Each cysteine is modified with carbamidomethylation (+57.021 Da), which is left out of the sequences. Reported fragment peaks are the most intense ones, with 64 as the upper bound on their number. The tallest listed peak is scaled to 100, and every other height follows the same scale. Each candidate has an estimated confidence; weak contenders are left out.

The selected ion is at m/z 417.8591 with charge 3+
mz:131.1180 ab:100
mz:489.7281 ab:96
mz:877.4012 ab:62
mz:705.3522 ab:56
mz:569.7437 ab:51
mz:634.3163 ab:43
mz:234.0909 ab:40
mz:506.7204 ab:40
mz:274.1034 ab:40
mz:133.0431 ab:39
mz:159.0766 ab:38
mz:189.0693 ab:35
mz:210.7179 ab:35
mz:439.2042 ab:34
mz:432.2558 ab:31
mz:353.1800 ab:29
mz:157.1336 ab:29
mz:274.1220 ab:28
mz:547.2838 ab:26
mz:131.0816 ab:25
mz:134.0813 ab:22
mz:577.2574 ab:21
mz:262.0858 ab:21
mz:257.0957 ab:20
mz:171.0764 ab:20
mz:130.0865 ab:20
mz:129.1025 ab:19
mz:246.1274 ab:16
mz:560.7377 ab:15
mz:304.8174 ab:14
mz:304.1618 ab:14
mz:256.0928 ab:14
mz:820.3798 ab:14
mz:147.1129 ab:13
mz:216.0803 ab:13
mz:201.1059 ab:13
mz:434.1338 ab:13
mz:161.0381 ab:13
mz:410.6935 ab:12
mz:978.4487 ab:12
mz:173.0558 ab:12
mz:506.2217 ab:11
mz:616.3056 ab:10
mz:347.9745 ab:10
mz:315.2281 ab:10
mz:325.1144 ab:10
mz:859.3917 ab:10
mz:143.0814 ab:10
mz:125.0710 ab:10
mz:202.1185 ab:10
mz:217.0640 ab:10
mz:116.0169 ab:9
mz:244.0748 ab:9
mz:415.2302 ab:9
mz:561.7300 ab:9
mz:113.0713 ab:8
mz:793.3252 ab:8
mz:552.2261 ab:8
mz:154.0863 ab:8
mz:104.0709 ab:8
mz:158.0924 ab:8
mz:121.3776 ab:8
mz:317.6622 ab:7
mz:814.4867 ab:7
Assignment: LCTGDASDREK
Match probability: 99%
Elemental formula: C48H82N16O21S | Explained intensity: 61% | Bond coverage: 9 of 10 | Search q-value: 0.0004 | Species: Escherichia coli | Order taken from the database: R9-E10
Fragment matches:
m/z 147.1129: y1
m/z 432.2558: y3
m/z 547.2838: y4
m/z 634.3163: y5
m/z 317.6622: y5^2
m/z 705.3522: y6
m/z 353.1800: y6^2
m/z 820.3798: y7
m/z 410.6935: y7^2
m/z 877.4012: y8
m/z 439.2042: y8^2
m/z 978.4487: y9
m/z 489.7281: y9^2
m/z 569.7437: y10^2
m/z 274.1220: b2
m/z 129.1025: y1-H2O
m/z 130.0865: y1-NH3
m/z 415.2302: y3-NH3
m/z 616.3056: y5-H2O
m/z 859.3917: y8-H2O
m/z 560.7377: y10-H2O^2
m/z 246.1274: a2
m/z 131.0816: int(TG-CO)
m/z 159.0766: int(TG)
m/z 173.0558: int(GD)
m/z 234.0909: int(CT-CO)
m/z 244.0748: int(CT-H2O)
m/z 256.0928: int(TGD-H2O)
m/z 262.0858: int(CT)
m/z 274.1034: int(TGD)
m/z 434.1338: int(CTGD)
m/z 133.0431: C(cam) immonium

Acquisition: The sample was prepared from Escherichia coli. Sample conditions: strain: K-12 BW25113; material: cell lysate (soluble high molecular weight proteome); treatment: crosslinked with disuccinimidyl suberate; extract: SEC fractions pooled, SCX and hSAX fractionation; fraction: SCX 18, hSAX 10. Digestion enzyme: trypsin. Acquired on Q Exactive.